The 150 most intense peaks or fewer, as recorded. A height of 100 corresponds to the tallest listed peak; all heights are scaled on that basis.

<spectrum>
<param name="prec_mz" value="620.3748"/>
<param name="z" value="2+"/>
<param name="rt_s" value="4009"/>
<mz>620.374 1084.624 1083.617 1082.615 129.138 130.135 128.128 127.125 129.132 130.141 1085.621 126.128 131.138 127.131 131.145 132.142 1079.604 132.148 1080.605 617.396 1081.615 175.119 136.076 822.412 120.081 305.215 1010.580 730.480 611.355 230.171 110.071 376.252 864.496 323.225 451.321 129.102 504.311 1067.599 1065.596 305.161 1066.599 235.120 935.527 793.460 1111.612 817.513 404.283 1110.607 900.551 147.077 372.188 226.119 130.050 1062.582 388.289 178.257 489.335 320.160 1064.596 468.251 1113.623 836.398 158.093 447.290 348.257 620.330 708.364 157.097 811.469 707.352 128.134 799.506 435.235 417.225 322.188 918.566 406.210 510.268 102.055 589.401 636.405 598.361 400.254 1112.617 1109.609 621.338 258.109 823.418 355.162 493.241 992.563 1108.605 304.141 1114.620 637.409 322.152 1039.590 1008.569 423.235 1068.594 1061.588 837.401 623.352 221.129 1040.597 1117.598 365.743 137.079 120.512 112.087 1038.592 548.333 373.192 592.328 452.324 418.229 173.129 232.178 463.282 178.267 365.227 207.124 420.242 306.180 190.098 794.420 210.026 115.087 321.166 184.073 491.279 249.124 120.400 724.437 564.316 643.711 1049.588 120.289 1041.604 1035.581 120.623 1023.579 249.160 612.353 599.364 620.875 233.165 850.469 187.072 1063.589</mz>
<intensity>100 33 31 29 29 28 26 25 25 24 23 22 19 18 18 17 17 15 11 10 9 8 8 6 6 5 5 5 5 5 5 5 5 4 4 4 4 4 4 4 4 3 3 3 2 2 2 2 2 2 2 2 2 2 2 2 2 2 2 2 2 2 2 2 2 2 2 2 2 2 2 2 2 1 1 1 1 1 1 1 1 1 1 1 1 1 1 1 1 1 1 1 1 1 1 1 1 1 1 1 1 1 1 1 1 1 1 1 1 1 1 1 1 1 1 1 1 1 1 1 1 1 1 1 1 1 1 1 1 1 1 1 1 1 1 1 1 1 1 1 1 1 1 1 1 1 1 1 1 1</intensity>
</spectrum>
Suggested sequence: (tmtpro)-AAGLLSTFR
How sure: 99%
Molecular formula: C50[13C]7H95N13[15N]2O15
Bond coverage: 8 of 8
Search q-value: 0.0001
Taxon: Mus musculus
Assignments:
* 620.374 = parent++
* 129.138 = reporter ion
* 130.135 = reporter ion
* 128.128 = reporter ion
* 127.125 = reporter ion
* 129.132 = reporter ion
* 130.141 = reporter ion
* 126.128 = reporter ion
* 131.138 = reporter ion
* 127.131 = reporter ion
* 131.145 = reporter ion
* 132.142 = reporter ion
* 132.148 = reporter ion
* 617.396 = b4
* 175.119 = y1
* 120.081 = imm(F)
* 305.215 = cleaved tag
* 730.480 = b5
* 376.252 = b1
* 864.496 = y8
* 504.311 = b3
* 305.161 = y2-NH3
* 793.460 = y7
* 817.513 = b6
* 900.551 = b7-H2O
* 158.093 = y1-NH3
* 447.290 = b2
* 348.257 = a1
* 128.134 = reporter ion
* 799.506 = b6-H2O
* 322.188 = y2
* 918.566 = b7
* 406.210 = y3-NH3
* 510.268 = y4
* 589.401 = a4
* 493.241 = y4-NH3
* 423.235 = y3
* 623.352 = y5
* 112.087 = imm(R-NH3)
* 620.875 = parent++ 13C
Looks chimeric with: (tmtpro)-VC(cam)GSNLLSIC(cam)K(tmtpro)/3 at m/z 620.35, with y1 451.321, b2 564.316, y2 611.355, b3 621.338, b4 708.364, y3 724.437, y4 811.469, b5 822.412

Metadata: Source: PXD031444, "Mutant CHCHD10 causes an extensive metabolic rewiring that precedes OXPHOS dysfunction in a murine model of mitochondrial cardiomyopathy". The sample under study is from Mus musculus. Sample conditions: material: heart. Digestion enzyme: trypsin. Instrument: Orbitrap Fusion Lumos (fragmentation by HCD).